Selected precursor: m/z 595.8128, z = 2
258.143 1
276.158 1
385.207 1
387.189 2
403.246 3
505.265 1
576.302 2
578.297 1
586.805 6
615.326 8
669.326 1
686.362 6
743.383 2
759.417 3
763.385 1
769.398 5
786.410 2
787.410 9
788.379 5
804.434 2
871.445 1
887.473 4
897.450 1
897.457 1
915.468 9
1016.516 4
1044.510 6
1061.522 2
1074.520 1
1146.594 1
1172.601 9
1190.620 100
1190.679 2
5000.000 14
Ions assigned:
258.14 → y2-H2O
276.16 → y2
385.21 → b7-H2O^2+
387.19 → y3-NH3
403.25 → b3
505.27 → y4
576.30 → y5
586.81 → precursor-H2O^2+
615.33 → b5
686.36 → b6
759.42 → a7
769.40 → b7-H2O
787.41 → b7
788.38 → y7
887.47 → a8
897.46 → b8-H2O
915.47 → b8
1016.52 → a9
1044.51 → b9
1074.52 → y9-NH3
1190.62 → precursor
Candidate peptides:
#1 VFRPDATQEK (firm, 99%)
PTMs: none | Calculated mass: 1189.6091 Da | Precursor mass error: +1.6 ppm | Matched intensity: 81% | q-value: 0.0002 | Measured neutral mass: 1189.611 Da

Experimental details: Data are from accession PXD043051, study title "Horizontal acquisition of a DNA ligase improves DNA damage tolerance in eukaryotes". Organism(s): Adineta vaga. Sample conditions: material: whole animal soluble protein extract. Proteolysis was carried out with trypsin. The instrument used was timsTOF Pro.